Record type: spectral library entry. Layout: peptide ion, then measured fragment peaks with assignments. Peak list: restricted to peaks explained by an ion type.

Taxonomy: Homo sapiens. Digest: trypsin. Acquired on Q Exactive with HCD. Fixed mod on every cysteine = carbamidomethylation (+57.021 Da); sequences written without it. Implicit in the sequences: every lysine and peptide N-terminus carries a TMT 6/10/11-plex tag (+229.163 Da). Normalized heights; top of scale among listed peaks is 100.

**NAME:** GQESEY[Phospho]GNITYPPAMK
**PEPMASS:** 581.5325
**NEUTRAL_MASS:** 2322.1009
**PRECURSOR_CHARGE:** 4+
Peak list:
675.405 Th, 100 <y4>
136.076 Th, 99 <Y immonium>
386.732 Th, 96 <y5++>
216.042 Th, 80 <Y(ph) immonium>
760.366 Th, 62 <b5>
507.316 Th, 61 <y2>
544.292 Th, 54 <b3>
578.353 Th, 53 <y3>
376.275 Th, 44 <y1>
338.206 Th, 43 <y4++>
772.458 Th, 39 <y5>
415.250 Th, 32 <b2>
631.324 Th, 32 <b4>
1174.461 Th, 31 <b8>
102.055 Th, 26 <E immonium>
230.170 Th, 24 <tag ion>
169.097 Th, 19 <internal PA>
516.297 Th, 18 <a3>
732.372 Th, 17 <a5>
1060.417 Th, 16 <b7>
613.314 Th, 13 <b4-H2O>
1003.395 Th, 13 <b6>
141.102 Th, 13 <internal PA-CO>
742.356 Th, 11 <b5-H2O>
266.150 Th, 10 <internal PPA>
287.191 Th, 10 <b1>
195.113 Th, 10 <internal PP>
387.255 Th, 8 <a2>
603.329 Th, 7 <a4>
1370.582 Th, 7 <b10-H2O>
415.100 Th, 7 <internal Y[Phospho]GN>
1156.446 Th, 6 <b8-H2O>
172.072 Th, 6 <internal GN>
$$$$
Est. probability: 99%

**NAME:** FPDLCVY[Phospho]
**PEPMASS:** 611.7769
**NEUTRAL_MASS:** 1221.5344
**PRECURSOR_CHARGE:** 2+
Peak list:
589.318 Th, 100 <b3>
230.170 Th, 46 <tag ion>
377.238 Th, 24 <b1>
120.081 Th, 23 <F immonium>
216.042 Th, 22 <Y(ph) immonium>
361.116 Th, 21 <y2>
702.401 Th, 17 <b4>
133.043 Th, 14 <C(cam) immonium>
$$$$
Est. probability: 99%